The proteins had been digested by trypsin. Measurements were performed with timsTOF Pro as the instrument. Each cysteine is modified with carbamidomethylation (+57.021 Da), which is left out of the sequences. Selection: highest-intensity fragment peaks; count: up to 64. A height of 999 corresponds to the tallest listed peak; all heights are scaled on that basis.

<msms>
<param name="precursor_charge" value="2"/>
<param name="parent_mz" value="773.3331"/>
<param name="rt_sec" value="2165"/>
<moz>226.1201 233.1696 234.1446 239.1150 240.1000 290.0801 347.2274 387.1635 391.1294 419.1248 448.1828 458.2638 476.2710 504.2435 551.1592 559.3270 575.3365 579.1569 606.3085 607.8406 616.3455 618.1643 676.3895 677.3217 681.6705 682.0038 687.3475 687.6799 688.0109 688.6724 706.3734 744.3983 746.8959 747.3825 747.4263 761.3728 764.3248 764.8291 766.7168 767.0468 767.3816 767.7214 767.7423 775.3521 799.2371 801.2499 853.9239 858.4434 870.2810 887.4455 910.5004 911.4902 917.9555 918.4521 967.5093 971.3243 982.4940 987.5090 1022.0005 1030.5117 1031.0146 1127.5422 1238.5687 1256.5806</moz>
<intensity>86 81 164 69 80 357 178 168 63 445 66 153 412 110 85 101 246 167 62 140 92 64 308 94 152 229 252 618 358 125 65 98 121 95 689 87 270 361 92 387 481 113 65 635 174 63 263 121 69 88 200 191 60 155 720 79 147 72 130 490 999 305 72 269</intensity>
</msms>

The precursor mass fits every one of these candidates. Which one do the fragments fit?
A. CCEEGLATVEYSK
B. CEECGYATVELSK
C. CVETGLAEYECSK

Option B.

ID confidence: 0.99
Identified fragments:
| m/z | ion |
|---|---|
| 967.51 | y9+ |
| 747.43 | y7+ |
| 419.12 | b3+ |
| 476.27 | y4+ |
| 764.83 | precursor-NH3++ |
| 290.08 | b2+ |
| 676.39 | y6+ |
| 1127.54 | y10+ |
| 764.32 | precursor-H2O++ |
| 1256.58 | y11+ |
| 575.34 | y5+ |
| 910.50 | y8+ |
| 347.23 | y3+ |
| 799.24 | b6+ |
| 579.16 | b4+ |
| 234.14 | y2+ |
| 458.26 | y4-H2O+ |
| 551.16 | a4+ |
| 971.32 | b8+ |
| 1238.57 | y11-H2O+ |
| 870.28 | b7+ |
| 618.16 | b5-H2O+ |
| 391.13 | a3+ |
Likely interfering peptide: FIAQVQNQVQNAGK (2+, m/z 772.91): b5+ 559.33, y6+ 616.35, y7+ 744.40, y8+ 858.44